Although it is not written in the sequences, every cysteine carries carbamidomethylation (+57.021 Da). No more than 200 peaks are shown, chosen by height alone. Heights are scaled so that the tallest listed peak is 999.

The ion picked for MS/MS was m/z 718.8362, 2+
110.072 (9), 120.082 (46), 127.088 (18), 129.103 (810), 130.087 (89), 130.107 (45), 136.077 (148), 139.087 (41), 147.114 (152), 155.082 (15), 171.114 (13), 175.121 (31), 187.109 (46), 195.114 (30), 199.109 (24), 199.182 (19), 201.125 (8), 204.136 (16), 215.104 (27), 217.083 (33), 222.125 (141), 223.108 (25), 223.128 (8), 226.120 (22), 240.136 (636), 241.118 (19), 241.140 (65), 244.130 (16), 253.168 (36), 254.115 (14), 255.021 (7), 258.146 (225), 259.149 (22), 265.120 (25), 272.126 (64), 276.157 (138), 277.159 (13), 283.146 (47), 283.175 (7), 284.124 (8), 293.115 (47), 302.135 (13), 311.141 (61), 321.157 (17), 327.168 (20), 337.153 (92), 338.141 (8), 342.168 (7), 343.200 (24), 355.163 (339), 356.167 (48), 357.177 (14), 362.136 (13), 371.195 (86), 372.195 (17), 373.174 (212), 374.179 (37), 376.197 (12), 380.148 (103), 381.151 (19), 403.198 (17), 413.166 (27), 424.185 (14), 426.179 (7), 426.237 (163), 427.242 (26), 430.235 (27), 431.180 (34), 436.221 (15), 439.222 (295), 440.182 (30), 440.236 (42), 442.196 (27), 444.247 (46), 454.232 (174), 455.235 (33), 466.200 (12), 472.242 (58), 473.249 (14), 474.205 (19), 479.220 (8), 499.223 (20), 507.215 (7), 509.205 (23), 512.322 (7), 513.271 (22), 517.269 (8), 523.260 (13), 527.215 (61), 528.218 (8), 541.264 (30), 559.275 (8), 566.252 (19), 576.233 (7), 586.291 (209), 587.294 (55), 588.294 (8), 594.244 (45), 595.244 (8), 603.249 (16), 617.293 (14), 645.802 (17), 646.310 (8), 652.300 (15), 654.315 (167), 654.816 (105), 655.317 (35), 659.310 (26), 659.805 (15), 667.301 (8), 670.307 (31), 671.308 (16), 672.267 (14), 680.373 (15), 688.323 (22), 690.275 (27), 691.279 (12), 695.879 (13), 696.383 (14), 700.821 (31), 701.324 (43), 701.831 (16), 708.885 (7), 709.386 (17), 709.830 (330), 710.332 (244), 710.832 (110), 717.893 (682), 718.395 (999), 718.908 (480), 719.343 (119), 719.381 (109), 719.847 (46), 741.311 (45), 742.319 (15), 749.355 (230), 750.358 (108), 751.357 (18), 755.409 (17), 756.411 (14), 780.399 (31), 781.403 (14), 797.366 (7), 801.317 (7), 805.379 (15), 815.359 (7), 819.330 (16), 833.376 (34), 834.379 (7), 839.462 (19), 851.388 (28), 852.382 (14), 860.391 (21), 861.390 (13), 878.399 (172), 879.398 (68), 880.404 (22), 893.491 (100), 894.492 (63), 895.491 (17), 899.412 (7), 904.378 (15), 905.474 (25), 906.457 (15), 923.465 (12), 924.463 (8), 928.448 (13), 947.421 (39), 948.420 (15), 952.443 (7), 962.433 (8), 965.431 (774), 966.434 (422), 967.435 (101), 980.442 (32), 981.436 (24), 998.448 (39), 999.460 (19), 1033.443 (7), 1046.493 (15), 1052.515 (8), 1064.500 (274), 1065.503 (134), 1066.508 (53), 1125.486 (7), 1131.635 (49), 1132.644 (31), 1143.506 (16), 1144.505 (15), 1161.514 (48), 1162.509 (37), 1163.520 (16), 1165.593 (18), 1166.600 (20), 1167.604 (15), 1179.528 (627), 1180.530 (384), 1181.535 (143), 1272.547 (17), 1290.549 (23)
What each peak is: y1+ at 147.114, y2+ at 276.157, y3+ at 439.222, y4+ at 586.291, y5+ at 749.355, y6+ at 878.399, y7+ at 965.431, y8+ at 1064.500, y9+ at 1179.528, y10++ at 654.315, b2+ at 258.146, b3+ at 373.174, b4+ at 472.242, b5+ at 559.275, b6+ at 688.323, b7+ at 851.388, b8+ at 998.448, b9+ at 1161.514, b10+ at 1290.549, y1-H2O+ at 129.103, y1-NH3+ at 130.087, y6-H2O+ at 860.391, y7-H2O+ at 947.421, y8-H2O+ at 1046.493, y10-NH3++ at 645.802, b2-H2O+ at 240.136, b2-NH3+ at 241.118, b3-H2O+ at 355.163, b4-H2O+ at 454.232, b5-H2O+ at 541.264, b6-H2O+ at 670.307, b7-H2O+ at 833.376, b8-H2O+ at 980.442, b9-H2O+ at 1143.506, b10-H2O+ at 1272.547, a4+ at 444.247, p-H2O++ at 709.830, internal VS at 187.109, internal DV at 215.104, internal SE at 217.083, internal KD at 244.130, internal EY-CO at 265.120, internal YF-CO at 283.146, internal DVS-H2O at 284.124, internal EY at 293.115, internal DVS at 302.135, internal YF at 311.141, internal KDV at 343.200, internal SEY-H2O at 362.136, internal SEY at 380.148, internal KDVS at 430.235, internal DVSE at 431.180, internal EYF at 440.182, internal YFY at 474.205, internal VSEY at 479.220, internal SEYF at 527.215, internal EYFY at 603.249, imm. F at 120.082, imm. Y at 136.077, y1-H2O+ iso1 at 130.107, b2-H2O+ iso1 at 241.140, b2+ iso1 at 259.149, y2+ iso1 at 277.159, b3-H2O+ iso1 at 356.167, b3+ iso1 at 374.179, internal SEY iso1 at 381.151, b4-H2O+ iso1 at 455.235, b4+ iso1 at 473.249, internal SEYF iso1 at 528.218, y4+ iso1 at 587.294, y4+ iso2 at 588.294, y10++ iso1 at 654.816, y10++ iso2 at 655.317, b6-H2O+ iso1 at 671.308, p-H2O++ iso1 at 710.332, p-H2O++ iso2 at 710.832, y5+ iso1 at 750.358, y5+ iso2 at 751.357, b7-H2O+ iso1 at 834.379, y6-H2O+ iso1 at 861.390, y6+ iso1 at 879.398, y6+ iso2 at 880.404, y7-H2O+ iso1 at 948.420, y7+ iso1 at 966.434, y7+ iso2 at 967.435, b8-H2O+ iso1 at 981.436, b8+ iso1 at 999.460, y8+ iso1 at 1065.503, y8+ iso2 at 1066.508, b9-H2O+ iso1 at 1144.505, b9+ iso1 at 1162.509, b9+ iso2 at 1163.520, y9+ iso1 at 1180.530, y9+ iso2 at 1181.535
Assignment: EKDVSEYFYEK
Confidence: very strong
Formula: C66H93N13O23
Calculated monoisotopic mass: 1435.6507 Da
Share of listed intensity explained: 67%
Protein's organism: Homo sapiens
Observed mass: 1435.658 Da

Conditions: Organism of origin: Homo sapiens. Proteolytic enzyme: trypsin. Ion dissociation was performed by HCD.